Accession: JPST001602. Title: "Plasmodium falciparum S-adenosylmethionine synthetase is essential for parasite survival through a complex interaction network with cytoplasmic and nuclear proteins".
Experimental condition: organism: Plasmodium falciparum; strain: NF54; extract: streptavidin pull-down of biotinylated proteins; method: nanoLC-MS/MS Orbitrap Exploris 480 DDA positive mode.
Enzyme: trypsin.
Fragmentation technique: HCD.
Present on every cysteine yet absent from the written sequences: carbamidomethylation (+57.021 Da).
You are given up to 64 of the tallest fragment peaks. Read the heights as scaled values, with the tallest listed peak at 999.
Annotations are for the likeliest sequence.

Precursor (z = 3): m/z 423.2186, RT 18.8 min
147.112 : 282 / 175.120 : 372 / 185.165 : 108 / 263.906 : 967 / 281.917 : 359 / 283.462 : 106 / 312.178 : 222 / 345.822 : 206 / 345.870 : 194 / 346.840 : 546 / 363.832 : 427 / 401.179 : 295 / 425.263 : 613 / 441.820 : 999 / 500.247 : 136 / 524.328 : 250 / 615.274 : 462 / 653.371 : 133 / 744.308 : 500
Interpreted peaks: y1 at 175.120, y2 at 312.178, y3 at 425.263, y4 at 524.328, y5 at 653.371, b3 at 401.179, b4 at 500.247, b5 at 615.274
First choice: REDVDEVLHR
Confidence in the match: confident, 99%
Precursor mass error: +1.8 ppm | Share of listed intensity explained: 35% | Bond coverage: 7 of 9 | Stretches of unproven order: R1-D3